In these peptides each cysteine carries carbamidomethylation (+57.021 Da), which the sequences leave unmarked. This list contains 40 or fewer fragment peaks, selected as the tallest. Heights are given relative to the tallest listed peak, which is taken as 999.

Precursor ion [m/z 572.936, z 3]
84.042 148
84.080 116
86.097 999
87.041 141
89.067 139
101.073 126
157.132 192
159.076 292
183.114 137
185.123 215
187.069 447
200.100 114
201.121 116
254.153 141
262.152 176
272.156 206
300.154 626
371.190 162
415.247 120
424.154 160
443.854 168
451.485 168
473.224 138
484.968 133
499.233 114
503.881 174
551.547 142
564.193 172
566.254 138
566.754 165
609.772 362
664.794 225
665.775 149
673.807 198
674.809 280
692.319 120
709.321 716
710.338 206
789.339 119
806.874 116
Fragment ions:
  262.152 y2
  566.254 y9++
  609.772 y10++
  673.807 y11++
  709.321 y12++
  187.069 b2
  300.154 b3
  371.190 b4
  664.794 y11-H2O++
  159.076 a2
  272.156 a3
  200.100 internal AQ
  86.097 imm. L/I
  566.754 y9++ 13C
Sequence: DALAQSDVQNFHESR
Match confidence: 0.90
Other possibilities: none found
Mods: none | Matched intensity: 55% | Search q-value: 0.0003 | Species: Haloferax mediterranei | Measured neutral mass: 1715.786 Da

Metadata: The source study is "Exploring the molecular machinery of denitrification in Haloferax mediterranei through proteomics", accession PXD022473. The sample is from Haloferax mediterranei ATCC 33500. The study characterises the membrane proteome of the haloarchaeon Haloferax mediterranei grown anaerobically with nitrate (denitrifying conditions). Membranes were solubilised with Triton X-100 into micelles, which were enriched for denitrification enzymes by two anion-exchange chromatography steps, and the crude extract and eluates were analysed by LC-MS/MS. Recorded for this sample: strain: R-4 (ATCC 33500); material: membrane fraction (detergent micelles); genotype: wild type; treatment: anaerobic with 50 mM nitrate (denitrifying); time: 6 days anaerobic incubation; medium: 20% salt water with 0.5% yeast extract; extract: Triton X-100 solubilised membrane proteins; method: reversed-phase peptide LC, positive ESI QTOF, Auto MS/MS. The protease used was trypsin. Method used for fragmentation: CID.